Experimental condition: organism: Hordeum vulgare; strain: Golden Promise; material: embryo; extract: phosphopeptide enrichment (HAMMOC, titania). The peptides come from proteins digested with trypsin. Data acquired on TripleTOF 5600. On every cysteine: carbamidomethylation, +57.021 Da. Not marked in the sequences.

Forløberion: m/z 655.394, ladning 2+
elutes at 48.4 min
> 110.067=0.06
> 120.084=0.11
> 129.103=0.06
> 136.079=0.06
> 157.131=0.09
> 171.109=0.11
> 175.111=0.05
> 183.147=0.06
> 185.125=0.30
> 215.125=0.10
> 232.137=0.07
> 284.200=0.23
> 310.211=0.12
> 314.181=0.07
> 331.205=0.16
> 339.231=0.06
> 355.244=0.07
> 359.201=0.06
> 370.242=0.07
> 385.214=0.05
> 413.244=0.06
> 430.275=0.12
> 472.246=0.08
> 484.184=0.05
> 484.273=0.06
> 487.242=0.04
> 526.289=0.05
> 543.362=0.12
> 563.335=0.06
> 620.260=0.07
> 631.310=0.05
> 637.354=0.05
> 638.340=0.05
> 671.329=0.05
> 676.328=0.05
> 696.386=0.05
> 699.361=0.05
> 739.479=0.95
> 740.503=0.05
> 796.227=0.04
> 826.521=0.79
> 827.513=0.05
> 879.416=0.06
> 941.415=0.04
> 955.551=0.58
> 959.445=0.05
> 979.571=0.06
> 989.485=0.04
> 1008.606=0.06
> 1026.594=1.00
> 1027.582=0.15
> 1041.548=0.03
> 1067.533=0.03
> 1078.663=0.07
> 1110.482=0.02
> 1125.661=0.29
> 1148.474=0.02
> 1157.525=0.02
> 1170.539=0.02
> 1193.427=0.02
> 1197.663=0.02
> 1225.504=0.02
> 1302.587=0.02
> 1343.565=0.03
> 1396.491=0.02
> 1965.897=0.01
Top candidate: LAVAESPVLVVGR
Confidence: 99%
Mods: none
Formula: C59H104N16O17
Theoretical neutral mass: 1308.7765 Da
Matched intensity: 69%
Cleavages seen: 9 of 12
Matched peaks: 157.131 = a2 | 185.125 = b2 | 232.137 = y2 | 284.200 = b3 | 310.211 = PVL internal | 314.181 = y3-NH3 | 331.205 = y3 | 370.242 = y7 2+ | 413.244 = y4-NH3 | 430.275 = y4 | 484.273 = b5 | 543.362 = y5 | 563.335 = y11 2+ | 739.479 = y7 | 826.521 = y8 | 955.551 = y9 | 979.571 = b10 | 1026.594 = y10 | 1078.663 = b11 | 1125.661 = y11